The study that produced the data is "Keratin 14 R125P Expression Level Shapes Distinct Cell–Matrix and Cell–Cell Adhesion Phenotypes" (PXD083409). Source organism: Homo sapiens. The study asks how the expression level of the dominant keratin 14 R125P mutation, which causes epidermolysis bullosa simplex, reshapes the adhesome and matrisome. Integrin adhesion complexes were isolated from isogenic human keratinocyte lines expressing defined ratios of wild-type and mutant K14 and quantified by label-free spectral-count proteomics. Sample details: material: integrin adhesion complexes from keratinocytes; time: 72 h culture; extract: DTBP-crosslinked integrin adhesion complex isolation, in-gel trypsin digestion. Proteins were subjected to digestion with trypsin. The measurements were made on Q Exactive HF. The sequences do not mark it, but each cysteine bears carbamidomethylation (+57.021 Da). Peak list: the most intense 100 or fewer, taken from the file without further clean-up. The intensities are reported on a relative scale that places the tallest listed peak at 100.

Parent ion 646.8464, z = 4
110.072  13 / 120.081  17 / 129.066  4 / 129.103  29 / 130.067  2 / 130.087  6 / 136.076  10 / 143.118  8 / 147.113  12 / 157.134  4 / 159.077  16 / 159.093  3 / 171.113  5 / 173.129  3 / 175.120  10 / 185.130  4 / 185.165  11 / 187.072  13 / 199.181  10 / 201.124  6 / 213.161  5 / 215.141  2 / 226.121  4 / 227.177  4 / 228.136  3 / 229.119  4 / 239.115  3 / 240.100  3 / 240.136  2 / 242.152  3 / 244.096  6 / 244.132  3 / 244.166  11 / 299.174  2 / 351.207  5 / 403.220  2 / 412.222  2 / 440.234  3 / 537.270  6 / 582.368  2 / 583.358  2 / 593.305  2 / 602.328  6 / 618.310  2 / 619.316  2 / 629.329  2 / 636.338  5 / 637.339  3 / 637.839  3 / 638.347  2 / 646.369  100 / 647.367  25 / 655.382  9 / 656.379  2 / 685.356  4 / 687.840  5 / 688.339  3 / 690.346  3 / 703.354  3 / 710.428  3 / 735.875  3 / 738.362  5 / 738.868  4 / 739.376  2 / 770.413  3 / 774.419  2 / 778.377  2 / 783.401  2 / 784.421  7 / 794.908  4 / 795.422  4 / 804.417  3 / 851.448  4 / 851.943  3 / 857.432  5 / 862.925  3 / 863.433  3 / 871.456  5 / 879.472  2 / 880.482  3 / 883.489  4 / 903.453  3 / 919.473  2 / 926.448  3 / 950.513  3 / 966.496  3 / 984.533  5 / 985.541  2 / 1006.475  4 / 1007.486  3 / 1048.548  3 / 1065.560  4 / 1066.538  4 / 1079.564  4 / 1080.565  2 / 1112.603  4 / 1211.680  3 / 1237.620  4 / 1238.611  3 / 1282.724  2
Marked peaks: imm H at 110.07; imm F at 120.08; y1-18 at 129.10; y1-17 at 130.09; a2 at 143.12; y1 at 147.11; b2 at 171.11; ADG internal at 244.10; b3 at 299.17; y3 at 351.21; y8^2+ at 440.23; y5 at 537.27; y12^2+ at 619.32; y6 at 636.34; y6 isotope at 637.34; b6 at 685.36; y13^2+ at 687.84; y13^2+ isotope at 688.34; y14^2+ at 738.36; y14^2+ isotope at 738.87; b7 at 784.42; y15^2+ at 794.91; b15-17^2+ at 795.42; y16^2+ at 851.45; y16^2+ isotope at 851.94; y8 at 879.47; b8 at 883.49; y18^2+ at 950.51; y10-17 at 1048.55; y10 at 1065.56; y20^2+ at 1079.56; y12 at 1237.62
Candidate: GLQKEEVVLLTHGDSVDKVADGFK
Confidence: 0.99
Alternative assignments: none close
PTMs: none | Theoretical neutral mass: 2583.3544 Da | Precursor mass error: +0.8 ppm | Share of listed intensity explained: 32% | Cleavages seen: 16 of 23 | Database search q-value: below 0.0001 | Source protein: GMP synthase [glutamine-hydrolyzing] (GMPS, P49915) | Residues: 142-165 | Organism: Homo sapiens | Residues whose order the peaks leave open: G1-L2, G13-D14, S15-V16, D17-K18, A20-D21, G22-F23